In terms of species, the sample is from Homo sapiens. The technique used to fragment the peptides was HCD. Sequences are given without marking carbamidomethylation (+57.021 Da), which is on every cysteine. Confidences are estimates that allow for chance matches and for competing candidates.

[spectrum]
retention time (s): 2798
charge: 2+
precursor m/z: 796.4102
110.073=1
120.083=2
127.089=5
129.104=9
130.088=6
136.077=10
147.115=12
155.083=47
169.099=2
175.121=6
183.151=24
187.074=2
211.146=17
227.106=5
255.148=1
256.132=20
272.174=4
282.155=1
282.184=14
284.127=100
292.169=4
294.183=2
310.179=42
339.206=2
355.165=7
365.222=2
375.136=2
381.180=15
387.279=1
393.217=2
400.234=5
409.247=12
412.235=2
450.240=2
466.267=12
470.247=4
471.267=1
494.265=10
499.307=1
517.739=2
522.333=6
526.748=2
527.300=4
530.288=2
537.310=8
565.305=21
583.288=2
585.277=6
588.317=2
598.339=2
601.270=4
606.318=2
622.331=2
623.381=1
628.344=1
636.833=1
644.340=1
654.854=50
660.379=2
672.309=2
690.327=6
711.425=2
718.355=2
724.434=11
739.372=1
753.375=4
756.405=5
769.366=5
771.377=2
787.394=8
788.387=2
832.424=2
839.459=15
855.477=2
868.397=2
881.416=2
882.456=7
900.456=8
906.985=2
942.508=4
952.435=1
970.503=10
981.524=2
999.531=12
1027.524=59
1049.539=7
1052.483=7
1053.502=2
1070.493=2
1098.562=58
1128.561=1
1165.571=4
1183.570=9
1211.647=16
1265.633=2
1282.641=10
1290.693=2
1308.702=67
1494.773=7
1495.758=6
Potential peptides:
1. PGEPLAGMDTTLVYK - high, 99%
Modified residues: none | Chemical formula: C71H114N16O23S | Mass error: +6.0 ppm | Bond coverage: 14 of 14 | Taxon: Homo sapiens
Peak labels:
a2 127.089
y1-H2O 129.104
y1-NH3 130.088
imm Y 136.077
y1 147.115
b2 155.083
internal PL-CO 183.151
internal GE 187.074
internal PL 211.146
internal EP 227.106
a3 256.132
internal PLA 282.184
b3 284.127
y2-H2O 292.169
y2 310.179
internal PLAG 339.206
internal AGMD 375.136
b4 381.180
y3 409.247
internal PLAGM 470.247
b5 494.265
y4 522.333
a6 537.310
b6 565.305
internal PLAGMD 585.277
b7 622.331
y5 623.381
y12 2+ 654.854
y6 724.434
y14-NH3 2+ 739.372
b8 753.375
y7 839.459
b9 868.397
y8 970.503
y9 1027.524
b11-H2O 1052.483
b11 1070.493
y10 1098.562
b12-H2O 1165.571
b12 1183.570
y11 1211.647
b13 1282.641
y12-H2O 1290.693
y12 1308.702
y14 1494.773